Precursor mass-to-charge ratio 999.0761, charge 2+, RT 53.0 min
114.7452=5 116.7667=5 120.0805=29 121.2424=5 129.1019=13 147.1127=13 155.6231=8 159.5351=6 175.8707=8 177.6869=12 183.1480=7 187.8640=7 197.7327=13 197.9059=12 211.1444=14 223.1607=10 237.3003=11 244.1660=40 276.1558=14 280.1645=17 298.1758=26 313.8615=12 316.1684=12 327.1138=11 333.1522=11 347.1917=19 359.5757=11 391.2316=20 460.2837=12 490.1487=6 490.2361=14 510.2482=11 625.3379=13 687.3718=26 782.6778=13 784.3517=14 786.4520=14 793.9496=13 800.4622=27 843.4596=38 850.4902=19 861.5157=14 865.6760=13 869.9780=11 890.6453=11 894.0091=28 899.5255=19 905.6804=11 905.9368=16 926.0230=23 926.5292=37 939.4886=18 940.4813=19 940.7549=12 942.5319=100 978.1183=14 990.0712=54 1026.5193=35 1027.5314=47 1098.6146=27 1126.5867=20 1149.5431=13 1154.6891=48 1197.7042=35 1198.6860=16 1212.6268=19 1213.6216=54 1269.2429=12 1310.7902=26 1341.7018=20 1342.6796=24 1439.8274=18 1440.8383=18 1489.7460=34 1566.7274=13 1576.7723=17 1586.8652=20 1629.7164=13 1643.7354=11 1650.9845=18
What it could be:
  IPSLFEIVVRPTGQLAEK	0.99
Mods: none
Share of listed intensity explained: 49%
Backbone bonds with an ion: 13 of 17
Ions assigned:
- y1, 147.1127
- y2, 276.1558
- y3, 347.1917
- y4, 460.2837
- y8, 843.4596
- y10, 1098.6146
- y11, 1197.7042
- y12, 1310.7902
- y13, 1439.8274
- y14 2+, 793.9496
- y15 2+, 850.4902
- y16 2+, 894.0091
- y17 2+, 942.5319
- b2, 211.1444
- b3, 298.1758
- b6, 687.3718
- b7, 800.4622
- b8, 899.5255
- b10, 1154.6891
- b15, 1650.9845
- b16 2+, 861.5157
- b17 2+, 926.0230
- y1-H2O, 129.1019
- b3-H2O, 280.1645
- a2, 183.1480
- prec-H2O 2+, 990.0712
- imm(F), 120.0805
- b17 2+ M+1, 926.5292
- y13 M+1, 1440.8383
Another precursor seems to contribute: VSFSSFESVSNVTSFFPK/2 at m/z 998.49, with y2 244.1660, y3 391.2316, y5 625.3379, b7 784.3517, y8 939.4886, y11 1212.6268

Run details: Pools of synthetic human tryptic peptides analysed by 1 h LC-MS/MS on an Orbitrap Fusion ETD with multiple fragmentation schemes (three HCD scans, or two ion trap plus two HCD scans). Sample conditions: run type: standard. Method used for fragmentation: HCD. Source: synthetic peptides.